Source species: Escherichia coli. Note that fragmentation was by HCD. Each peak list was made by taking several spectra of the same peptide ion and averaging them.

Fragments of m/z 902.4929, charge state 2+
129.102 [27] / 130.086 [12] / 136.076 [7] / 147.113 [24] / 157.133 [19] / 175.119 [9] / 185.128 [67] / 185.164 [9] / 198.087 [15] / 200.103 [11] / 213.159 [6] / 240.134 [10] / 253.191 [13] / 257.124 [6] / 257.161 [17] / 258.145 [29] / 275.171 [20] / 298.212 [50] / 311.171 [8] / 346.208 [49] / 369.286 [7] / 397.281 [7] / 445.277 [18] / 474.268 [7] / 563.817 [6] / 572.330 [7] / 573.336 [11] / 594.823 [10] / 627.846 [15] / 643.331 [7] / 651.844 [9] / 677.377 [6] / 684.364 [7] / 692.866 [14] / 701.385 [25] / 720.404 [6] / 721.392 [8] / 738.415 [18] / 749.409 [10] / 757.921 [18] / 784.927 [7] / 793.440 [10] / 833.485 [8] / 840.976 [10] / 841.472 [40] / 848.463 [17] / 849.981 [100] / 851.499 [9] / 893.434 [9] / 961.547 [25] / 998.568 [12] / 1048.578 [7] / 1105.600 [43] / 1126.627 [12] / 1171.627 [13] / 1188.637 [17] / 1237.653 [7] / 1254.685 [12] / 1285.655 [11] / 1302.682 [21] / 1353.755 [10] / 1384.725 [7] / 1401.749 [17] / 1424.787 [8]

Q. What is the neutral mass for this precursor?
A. 1802.971 Da, calculated as (m/z − 1.00728) × 2.

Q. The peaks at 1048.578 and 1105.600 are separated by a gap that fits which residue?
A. Gap 57.022: glycine (G), residue mass 57.021.

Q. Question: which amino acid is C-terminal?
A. That is lysine (K).

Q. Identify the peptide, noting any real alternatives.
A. IAIVNM(cam)GSLFQQVAQK (prob. 99%)

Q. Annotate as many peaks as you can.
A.
129.102	y1-18
130.086	y1-17
147.113	y1
157.133	a2
185.128	b2
185.164	internal-IV-28
200.103	internal-AQ
213.159	internal-IV
257.124	internal-QQ
257.161	y2-18
258.145	y2-17
275.171	y2
298.212	b3
346.208	y3
369.286	a4
397.281	b4
445.277	y4
573.336	y5
684.364	y6-17
848.463	y7
961.547	y8
1048.578	y9
1105.600	y10

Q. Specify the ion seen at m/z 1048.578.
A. The ion y9 gives the peak at m/z 1048.578; it corresponds to the last 9 residues (SLFQQVAQK), charge 1+.

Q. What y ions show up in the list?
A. y1, y2, y3, y4, y5, y7, y8, y9 and y10.

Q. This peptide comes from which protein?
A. Chaperone protein Skp (skp, P0AEU7), residues 24 to 39.